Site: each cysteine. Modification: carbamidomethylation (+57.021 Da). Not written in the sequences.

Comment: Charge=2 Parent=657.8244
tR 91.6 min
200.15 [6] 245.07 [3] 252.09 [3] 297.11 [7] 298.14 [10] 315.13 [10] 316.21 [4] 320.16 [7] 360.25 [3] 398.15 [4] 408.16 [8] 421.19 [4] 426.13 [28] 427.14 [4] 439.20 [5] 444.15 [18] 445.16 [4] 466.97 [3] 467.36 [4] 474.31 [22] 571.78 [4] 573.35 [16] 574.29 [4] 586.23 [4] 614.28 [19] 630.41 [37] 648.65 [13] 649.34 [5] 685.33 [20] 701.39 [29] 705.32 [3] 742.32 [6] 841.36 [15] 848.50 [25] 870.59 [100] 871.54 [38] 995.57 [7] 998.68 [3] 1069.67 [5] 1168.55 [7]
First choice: GDFFFAGVNNVK
Posterior probability: 0.99
Modifications: none | Calculated monoisotopic mass: 1313.6404 Da | Explained intensity: 49% | Source protein: 3-hydroxyacyl-[acyl-carrier-protein] dehydratase (AB1Y20_014401, A0AB34IF45) | Protein's organism: Prymnesium parvum
Assignments:
- 320.16: b3
- 360.25: y3
- 439.20: a4
- 467.36: b4
- 474.31: y4
- 571.78: y10++
- 573.35: y5
- 574.29: y5 iso1
- 586.23: a5
- 614.28: b5
- 630.41: y6
- 648.65: parent-H2O++
- 685.33: b6
- 701.39: y7
- 742.32: b7
- 841.36: b8
- 848.50: y8
- 995.57: y9
- 1069.67: b10
- 1168.55: b11

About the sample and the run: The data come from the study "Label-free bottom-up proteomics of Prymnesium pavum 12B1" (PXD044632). This one is from Prymnesium parvum. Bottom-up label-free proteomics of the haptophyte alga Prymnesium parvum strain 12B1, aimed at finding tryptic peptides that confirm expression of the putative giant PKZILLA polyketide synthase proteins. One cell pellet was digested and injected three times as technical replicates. Sample conditions: strain: 12B1; material: lyophilized cell pellet; extract: tryptic peptides (urea/SDS lysate). The sample was digested using trypsin. MS/MS on Orbitrap Fusion, fragmentation by CID. The fragment scans are low resolution (about ±0.5 m/z).